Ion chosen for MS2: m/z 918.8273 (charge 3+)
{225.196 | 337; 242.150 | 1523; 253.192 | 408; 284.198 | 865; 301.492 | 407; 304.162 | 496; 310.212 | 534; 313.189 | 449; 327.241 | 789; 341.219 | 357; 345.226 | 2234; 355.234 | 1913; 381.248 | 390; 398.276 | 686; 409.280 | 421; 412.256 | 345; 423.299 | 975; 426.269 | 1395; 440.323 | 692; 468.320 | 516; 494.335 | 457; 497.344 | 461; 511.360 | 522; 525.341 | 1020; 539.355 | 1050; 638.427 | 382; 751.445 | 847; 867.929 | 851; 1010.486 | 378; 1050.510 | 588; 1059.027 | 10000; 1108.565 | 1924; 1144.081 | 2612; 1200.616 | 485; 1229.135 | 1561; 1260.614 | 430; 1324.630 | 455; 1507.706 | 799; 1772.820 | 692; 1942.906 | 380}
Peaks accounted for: 242.150 is GLA internal, 284.198 is LLG internal, 327.241 is a4+, 341.219 is GLAV internal, 345.226 is y3+, 355.234 is b4+, 381.248 is LAVP internal, 440.323 is a5+, 468.320 is b5+, 511.360 is a6+, 539.355 is b6+, 638.427 is b7+, 867.929 is y16++, 1050.510 is y20-NH3++, 1059.027 is y20++, 1108.565 is y21++, 1144.081 is y22++, 1200.616 is y23++, 1229.135 is y24++, 1507.706 is y14+
Putative peptide: ALLGLAVPGVEARPC[Carbamidomethyl]GSAGLEYLDVAR
Match probability: 0.90
Formula: C121H200N34O37S
Monoisotopic mass: 2753.4534 Da
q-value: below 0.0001
Precursor neutral mass: 2753.460 Da
Residues whose order the peaks leave open: A1-L3, P8-E11, A12-R13, P14-D24, V25-R27

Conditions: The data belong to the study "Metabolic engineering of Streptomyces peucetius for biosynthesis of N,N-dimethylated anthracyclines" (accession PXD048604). organism=Streptomyces peucetius subsp. caesius. The proteins were cleaved with trypsin. Which instrument and fragmentation? Q Exactive HF and HCD.